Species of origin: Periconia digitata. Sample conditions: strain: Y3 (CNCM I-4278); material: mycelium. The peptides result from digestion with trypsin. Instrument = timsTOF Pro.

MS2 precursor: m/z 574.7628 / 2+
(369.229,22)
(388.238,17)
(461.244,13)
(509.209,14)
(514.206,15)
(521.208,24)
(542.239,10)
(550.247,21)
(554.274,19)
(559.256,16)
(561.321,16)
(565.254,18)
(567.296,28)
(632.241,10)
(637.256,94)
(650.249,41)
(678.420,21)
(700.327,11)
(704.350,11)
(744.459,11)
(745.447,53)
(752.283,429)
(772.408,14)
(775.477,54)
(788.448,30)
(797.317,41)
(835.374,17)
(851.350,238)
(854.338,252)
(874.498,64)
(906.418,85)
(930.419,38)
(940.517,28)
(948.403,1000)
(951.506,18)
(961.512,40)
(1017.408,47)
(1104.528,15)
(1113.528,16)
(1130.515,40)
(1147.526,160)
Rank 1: SLPVDSDEMR (0.60) / anything else (0.40)
Interpreted peaks:
| m/z | ion |
|---|---|
| 637.256 | y5 |
| 752.283 | y6 |
| 851.350 | y7 |
| 948.403 | y8 |